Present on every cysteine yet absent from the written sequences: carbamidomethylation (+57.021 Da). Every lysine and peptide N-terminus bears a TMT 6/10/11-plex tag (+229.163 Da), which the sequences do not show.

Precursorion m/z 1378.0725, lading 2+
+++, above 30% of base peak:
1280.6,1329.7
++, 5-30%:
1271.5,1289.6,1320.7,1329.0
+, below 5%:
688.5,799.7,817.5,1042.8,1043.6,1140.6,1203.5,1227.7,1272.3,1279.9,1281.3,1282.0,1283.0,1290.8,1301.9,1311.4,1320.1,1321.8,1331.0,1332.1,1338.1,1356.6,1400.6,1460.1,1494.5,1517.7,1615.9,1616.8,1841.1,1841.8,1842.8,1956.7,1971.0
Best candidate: AEEEGGS(ph)EEEGSDRS(ph)PQESK, probable, 85%
Molecular formula: C98[13C]8H171N27[15N]2O52P2; Precursor error: -0.3 ppm; Explained intensity: 10%; Order not shown by the fragments: A1-E9, G11-D13, R14-S15, P16-K20
Peak identities:
1329.0 → parent-H3PO4^2+
1042.8 → y7-H3PO4
1227.7 → b9
817.5 → y5
1140.6 → y7
1615.9 → b13
1356.6 → b10
1301.9 → y10-H3PO4
1517.7 → b13-H3PO4
1616.8 → b13 iso1
1043.6 → y7-H3PO4 iso1

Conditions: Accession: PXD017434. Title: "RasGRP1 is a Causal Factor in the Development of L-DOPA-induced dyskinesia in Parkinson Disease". The material is from Mus musculus. Sample conditions: material: striatum; treatment: L-DOPA; extract: phosphopeptide enrichment (Fe-NTA). Proteins were cut into peptides with trypsin. Spectra from Orbitrap Fusion, fragmentation method CID. Fragments were measured at unit resolution, so match them within 0.5 m/z.